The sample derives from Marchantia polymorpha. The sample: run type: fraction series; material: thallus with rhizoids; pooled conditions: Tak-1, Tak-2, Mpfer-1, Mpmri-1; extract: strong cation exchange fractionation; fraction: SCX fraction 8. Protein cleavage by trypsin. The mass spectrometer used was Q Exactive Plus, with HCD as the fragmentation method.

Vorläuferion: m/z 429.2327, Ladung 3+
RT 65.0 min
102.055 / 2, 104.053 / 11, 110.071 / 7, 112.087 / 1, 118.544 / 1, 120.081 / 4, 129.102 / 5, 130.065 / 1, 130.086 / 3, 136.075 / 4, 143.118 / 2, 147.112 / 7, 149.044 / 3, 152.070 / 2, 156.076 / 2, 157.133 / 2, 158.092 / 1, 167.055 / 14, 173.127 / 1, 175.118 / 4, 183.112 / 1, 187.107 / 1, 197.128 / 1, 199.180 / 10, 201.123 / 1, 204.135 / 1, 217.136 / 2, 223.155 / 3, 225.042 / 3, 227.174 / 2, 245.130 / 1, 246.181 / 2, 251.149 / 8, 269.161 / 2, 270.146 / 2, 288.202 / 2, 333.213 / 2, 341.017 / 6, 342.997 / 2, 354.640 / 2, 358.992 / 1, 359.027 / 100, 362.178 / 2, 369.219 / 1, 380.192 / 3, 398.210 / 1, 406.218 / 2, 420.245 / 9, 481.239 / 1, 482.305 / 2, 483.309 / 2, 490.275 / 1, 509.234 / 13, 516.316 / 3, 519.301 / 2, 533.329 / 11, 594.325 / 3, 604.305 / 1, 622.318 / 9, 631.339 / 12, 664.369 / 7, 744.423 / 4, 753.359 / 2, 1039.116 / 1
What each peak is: {"102.055": "imm E", "104.053": "imm M", "110.071": "imm H", "129.102": "y1-H2O", "130.086": "y1-NH3", "147.112": "y1", "223.155": "a2", "246.181": "y2", "251.149": "b2", "333.213": "y3", "362.178": "b3-H2O", "380.192": "b3", "420.245": "y4", "481.239": "a4", "509.234": "b4", "533.329": "y5", "594.325": "a5", "604.305": "b5-H2O", "622.318": "b5", "664.369": "y6", "753.359": "b6"}
Best match: HLEEIMLSSVK
Assignment confidence: very strong
Other possibilities: none found
Mods: none
Formula: C56H96N14O18S
Error: +1.2 ppm
Cleavages seen: 9 of 10
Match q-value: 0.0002
Protein match: Phenylalanine ammonia-lyase (Mp_1g05190, A0AAF6ALP3)
Protein positions: 197-207
Measured neutral mass: 1284.676 Da